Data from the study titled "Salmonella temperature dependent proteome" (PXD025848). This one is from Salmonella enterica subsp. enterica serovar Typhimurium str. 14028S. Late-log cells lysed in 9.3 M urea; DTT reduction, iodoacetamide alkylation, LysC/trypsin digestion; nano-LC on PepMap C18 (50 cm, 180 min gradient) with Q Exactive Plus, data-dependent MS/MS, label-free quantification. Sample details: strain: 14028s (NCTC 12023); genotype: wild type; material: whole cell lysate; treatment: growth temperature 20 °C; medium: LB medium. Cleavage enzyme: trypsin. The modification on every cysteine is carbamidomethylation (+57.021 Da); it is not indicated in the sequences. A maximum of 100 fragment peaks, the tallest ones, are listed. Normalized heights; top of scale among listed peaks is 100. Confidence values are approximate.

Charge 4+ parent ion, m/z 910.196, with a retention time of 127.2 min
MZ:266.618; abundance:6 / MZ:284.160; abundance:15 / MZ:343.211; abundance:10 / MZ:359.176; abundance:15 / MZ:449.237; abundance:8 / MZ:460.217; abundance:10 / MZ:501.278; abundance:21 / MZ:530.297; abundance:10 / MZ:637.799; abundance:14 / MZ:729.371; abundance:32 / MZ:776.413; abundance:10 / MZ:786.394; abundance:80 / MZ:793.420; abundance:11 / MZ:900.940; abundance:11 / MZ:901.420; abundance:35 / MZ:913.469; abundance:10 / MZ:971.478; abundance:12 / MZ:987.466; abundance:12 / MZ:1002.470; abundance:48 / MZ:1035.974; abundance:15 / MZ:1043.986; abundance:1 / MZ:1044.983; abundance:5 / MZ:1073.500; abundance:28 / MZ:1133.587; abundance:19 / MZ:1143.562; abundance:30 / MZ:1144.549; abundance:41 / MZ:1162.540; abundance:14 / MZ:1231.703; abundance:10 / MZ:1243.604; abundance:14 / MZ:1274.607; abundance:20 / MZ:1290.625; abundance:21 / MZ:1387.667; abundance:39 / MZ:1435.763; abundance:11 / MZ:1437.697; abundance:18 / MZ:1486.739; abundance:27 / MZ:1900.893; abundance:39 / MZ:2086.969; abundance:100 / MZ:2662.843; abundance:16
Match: TTVFVKDLNDFATVNATYEAFFTEHNATFPAR (90%)
PTMs: none; Formula: C167H241N41O51; Calculated monoisotopic mass: 3636.7525 Da; Bonds covered: 9 of 31; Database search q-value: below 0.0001; Residues whose order the peaks leave open: T1-F4, V5-D10, F11-V14, N15-A20, T23-E24, N26-F29, P30-R32
Peak assignments:
284.160: b3-H2O
343.211: y3
449.237: b4
501.278: b9-NH3^2
530.297: b5-H2O
776.413: y7
913.469: y8
1043.986: y18^2
1133.587: b10
1143.562: y10
1290.625: y11
1437.697: y12
2086.969: y18